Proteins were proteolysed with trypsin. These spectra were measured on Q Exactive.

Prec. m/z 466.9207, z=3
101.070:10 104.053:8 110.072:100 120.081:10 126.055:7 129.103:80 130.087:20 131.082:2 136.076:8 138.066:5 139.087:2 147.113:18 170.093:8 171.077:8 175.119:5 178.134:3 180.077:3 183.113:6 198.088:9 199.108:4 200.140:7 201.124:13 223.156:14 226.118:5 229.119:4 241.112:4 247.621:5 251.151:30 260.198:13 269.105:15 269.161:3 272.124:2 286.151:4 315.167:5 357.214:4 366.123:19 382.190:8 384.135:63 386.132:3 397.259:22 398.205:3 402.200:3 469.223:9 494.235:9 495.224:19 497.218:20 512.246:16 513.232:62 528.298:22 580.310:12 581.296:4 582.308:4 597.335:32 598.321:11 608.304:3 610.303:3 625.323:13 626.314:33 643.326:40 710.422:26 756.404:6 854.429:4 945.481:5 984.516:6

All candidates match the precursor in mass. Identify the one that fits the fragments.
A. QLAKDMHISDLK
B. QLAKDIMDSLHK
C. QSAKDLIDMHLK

The answer is C.

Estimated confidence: near certain
Labelled peaks: 147.113 = y_1, 260.198 = y_2, 397.259 = y_3, 528.298 = y_4, 643.326 = y_5, 756.404 = y_6, 984.516 = y_8, 129.103 = y_1-H2O, 130.087 = y_1-NH3, 198.088 = b_2-H2O, 398.205 = b_4-NH3, 512.246 = b_5-H2O, 513.232 = b_5-NH3, 625.323 = b_6-H2O, 626.314 = b_6-NH3, 854.429 = b_8-NH3, 101.070 = a_1, 200.140 = AK internal, 201.124 = DL-CO internal, 223.156 = HL-CO internal, 229.119 = DL internal, 241.112 = MH-CO internal, 251.151 = HL internal, 269.105 = MH internal, 315.167 = AKD internal, 357.214 = KDL internal, 382.190 = MHL internal, 384.135 = DMH internal, 402.200 = SAKD internal, 497.218 = IDMH internal, 104.053 = Imm-M, 110.072 = Imm-H